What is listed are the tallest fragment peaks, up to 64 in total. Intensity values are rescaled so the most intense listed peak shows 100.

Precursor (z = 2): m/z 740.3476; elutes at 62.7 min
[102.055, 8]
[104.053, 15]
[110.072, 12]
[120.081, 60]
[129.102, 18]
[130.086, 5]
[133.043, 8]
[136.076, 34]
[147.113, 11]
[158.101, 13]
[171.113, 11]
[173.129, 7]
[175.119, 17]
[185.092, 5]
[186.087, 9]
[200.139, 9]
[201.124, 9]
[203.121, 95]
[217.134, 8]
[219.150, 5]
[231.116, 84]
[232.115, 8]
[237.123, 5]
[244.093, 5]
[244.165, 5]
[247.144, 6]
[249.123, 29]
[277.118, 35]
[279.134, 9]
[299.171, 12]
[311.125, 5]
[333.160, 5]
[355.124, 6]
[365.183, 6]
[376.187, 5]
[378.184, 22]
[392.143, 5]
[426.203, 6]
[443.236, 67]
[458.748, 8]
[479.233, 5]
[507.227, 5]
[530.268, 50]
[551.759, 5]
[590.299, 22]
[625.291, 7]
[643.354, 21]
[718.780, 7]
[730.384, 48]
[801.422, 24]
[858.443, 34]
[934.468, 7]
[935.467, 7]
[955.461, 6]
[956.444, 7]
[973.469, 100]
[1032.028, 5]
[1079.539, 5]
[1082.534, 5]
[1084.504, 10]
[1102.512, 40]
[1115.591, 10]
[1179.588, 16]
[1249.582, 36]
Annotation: 102.055 (immonium E); 104.053 (immonium M); 120.081 (immonium F); 173.129 (int SL-CO); 175.119 (y1+); 185.092 (int SP); 201.124 (int SL); 203.121 (a2+); 219.150 (int VF-CO); 231.116 (b2+); 244.093 (int N(+0.98)GA); 247.144 (int VF); 249.123 (int FE-CO); 277.118 (int FE); 376.187 (int VFE); 378.184 (b3+); 392.143 (int FEN(+0.98)); 443.236 (y5+); 479.233 (a4+); 507.227 (b4+); 530.268 (y6+); 551.759 (y12++); 625.291 (y13++); 643.354 (y7+); 730.384 (y8+); 801.422 (y9+); 858.443 (y10+); 955.461 (y11-H2O+); 956.444 (y11-NH3+); 973.469 (y11+); 1084.504 (y12-H2O+); 1102.512 (y12+); 1249.582 (y13+)
Sequence: MVFEN(+0.98)GASLSPGGGR
Match confidence: very strong, 99%
Modified residues: deamidation on N5 | Share of listed intensity explained: 75% | Bond coverage: 10 of 14 | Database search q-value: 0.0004 | From protein: Ankyrin repeat protein 3 (GL50803_0012139, A8B9H1) | Location: 221-235 | Organism: Giardia intestinalis | Measured neutral mass: 1478.681 Da | Residues the ladder does not order: M1-V2, P11-G14

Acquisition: Sample from Giardia lamblia ATCC 50803. Conditions of this sample: material: trophozoite cells; medium: TYI-S-33; strain: WB-C6; genotype: parental, metronidazole sensitive. Protease used: trypsin. Setup: Q Exactive Plus, HCD.